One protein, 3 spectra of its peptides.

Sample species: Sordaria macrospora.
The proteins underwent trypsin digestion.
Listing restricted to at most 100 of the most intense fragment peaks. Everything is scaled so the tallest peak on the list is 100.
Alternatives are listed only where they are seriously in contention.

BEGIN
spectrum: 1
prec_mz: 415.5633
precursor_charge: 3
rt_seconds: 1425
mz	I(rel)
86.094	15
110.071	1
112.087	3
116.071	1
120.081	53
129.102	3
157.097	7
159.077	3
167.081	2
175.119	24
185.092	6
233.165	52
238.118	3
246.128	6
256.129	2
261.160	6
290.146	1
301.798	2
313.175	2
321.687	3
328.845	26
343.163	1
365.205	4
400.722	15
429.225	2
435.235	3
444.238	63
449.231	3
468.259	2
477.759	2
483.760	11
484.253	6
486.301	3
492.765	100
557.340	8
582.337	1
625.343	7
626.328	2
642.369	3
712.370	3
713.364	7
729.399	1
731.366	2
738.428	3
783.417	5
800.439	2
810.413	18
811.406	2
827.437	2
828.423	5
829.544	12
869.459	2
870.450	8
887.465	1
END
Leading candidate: FLPSASPVRDR
Probability correct: 99%
Next best: none
Fragment matches:
175.119 → y1
290.146 → y2
642.369 → y5
321.687 → y5^2+
729.399 → y6
365.205 → y6^2+
800.439 → y7
400.722 → y7^2+
887.465 → y8
444.238 → y8^2+
492.765 → y9^2+
328.845 → y9^3+
261.160 → b2
429.225 → y3-NH3
625.343 → y5-NH3
313.175 → y5-NH3^2+
712.370 → y6-NH3
783.417 → y7-NH3
869.459 → y8-H2O
870.450 → y8-NH3
435.235 → y8-H2O^2+
483.760 → y9-H2O^2+
484.253 → y9-NH3^2+
233.165 → a2
157.097 → internal PS-CO
159.077 → internal SA
167.081 → internal PS-H2O
185.092 → internal PS
238.118 → internal PSA-H2O
256.129 → internal PSA
343.163 → internal PSAS
468.259 → internal PVRD
86.094 → imm L/I
112.087 → imm R-NH3
120.081 → imm F

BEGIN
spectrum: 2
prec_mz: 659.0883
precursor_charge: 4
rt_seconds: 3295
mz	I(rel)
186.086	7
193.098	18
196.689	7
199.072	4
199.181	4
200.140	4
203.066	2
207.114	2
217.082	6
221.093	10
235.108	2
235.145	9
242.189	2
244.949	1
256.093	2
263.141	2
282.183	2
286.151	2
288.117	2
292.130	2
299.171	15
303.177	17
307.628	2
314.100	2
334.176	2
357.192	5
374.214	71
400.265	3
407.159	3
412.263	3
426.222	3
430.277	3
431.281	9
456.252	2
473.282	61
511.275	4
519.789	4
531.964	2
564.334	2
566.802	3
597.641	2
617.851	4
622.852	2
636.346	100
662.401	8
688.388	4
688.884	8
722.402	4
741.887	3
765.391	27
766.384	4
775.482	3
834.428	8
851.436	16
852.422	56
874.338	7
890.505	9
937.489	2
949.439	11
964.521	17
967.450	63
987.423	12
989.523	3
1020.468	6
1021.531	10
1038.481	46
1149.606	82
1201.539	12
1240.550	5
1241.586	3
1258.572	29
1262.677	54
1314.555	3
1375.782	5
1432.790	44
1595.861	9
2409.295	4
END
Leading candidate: IKGHQSAEIGQLLGYADSEYVAQR
Probability correct: 99%
Next best: none
Fragment matches:
303.177 → y2
374.214 → y3
473.282 → y4
636.346 → y5
765.391 → y6
852.422 → y7
967.450 → y8
1038.481 → y9
1201.539 → y10
1258.572 → y11
242.189 → b2
564.334 → b5
722.402 → b7
851.436 → b8
426.222 → b8^2+
964.521 → b9
1021.531 → b10
511.275 → b10^2+
1149.606 → b11
1262.677 → b12
1375.782 → b13
688.388 → b13^2+
1432.790 → b14
1595.861 → b15
286.151 → y2-NH3
357.192 → y3-NH3
456.252 → y4-NH3
949.439 → y8-H2O
1020.468 → y9-H2O
1240.550 → y11-H2O
282.183 → b3-NH3
622.852 → b12-H2O^2+
186.086 → internal GQ
193.098 → internal GY-CO
199.072 → internal SE-H2O
203.066 → internal DS
207.114 → internal YA-CO
217.082 → internal SE
221.093 → internal GY
235.108 → internal YA
235.145 → internal YV-CO
263.141 → internal YV
288.117 → internal SAE
292.130 → internal GYA
299.171 → internal IGQ
334.176 → internal LGY
407.159 → internal GYAD

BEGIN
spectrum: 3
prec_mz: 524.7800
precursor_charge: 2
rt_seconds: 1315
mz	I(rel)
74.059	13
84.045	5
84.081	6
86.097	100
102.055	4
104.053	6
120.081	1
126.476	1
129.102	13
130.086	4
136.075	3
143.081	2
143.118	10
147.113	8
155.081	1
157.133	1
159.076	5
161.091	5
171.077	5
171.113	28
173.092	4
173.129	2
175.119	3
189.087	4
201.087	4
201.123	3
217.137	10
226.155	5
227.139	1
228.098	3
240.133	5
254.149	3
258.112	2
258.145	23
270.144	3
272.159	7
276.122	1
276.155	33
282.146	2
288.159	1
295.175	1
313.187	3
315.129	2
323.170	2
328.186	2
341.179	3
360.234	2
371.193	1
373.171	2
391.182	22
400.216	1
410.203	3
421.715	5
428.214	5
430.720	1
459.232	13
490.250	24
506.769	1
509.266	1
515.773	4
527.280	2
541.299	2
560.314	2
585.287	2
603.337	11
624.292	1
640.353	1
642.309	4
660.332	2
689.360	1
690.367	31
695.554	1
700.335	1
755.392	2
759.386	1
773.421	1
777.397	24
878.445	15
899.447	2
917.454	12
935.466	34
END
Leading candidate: LGTSSIVDEK
Probability correct: 99%
Next best: none
Fragment matches:
147.113 → y1
276.155 → y2
391.182 → y3
490.250 → y4
603.337 → y5
690.367 → y6
777.397 → y7
878.445 → y8
935.466 → y9
171.113 → b2
272.159 → b3
129.102 → y1-H2O
130.086 → y1-NH3
258.145 → y2-H2O
373.171 → y3-H2O
759.386 → y7-H2O
430.720 → y8-H2O^2+
917.454 → y9-H2O
459.232 → y9-H2O^2+
254.149 → b3-H2O
341.179 → b4-H2O
428.214 → b5-H2O
541.299 → b6-H2O
755.392 → b8-H2O
143.118 → a2
515.773 → prec-H2O^2+
159.076 → internal GT
161.091 → internal TS-CO
171.077 → internal TS-H2O
173.129 → internal SI-CO
189.087 → internal TS
201.123 → internal SI
328.186 → internal IVD
74.059 → imm T
84.045 → imm E-H2O
84.081 → imm K-NH3
86.097 → imm L/I
102.055 → imm E

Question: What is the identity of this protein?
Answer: PUA domain-containing protein (SMACR_08095, A0A8S8ZPH1).

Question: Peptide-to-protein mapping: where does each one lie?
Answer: LGTSSIVDEK (28-37), FLPSASPVRDR (330-340), IKGHQSAEIGQLLGYADSEYVAQR (429-452).

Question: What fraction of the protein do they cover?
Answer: 45 of 473 residues, which is 10%.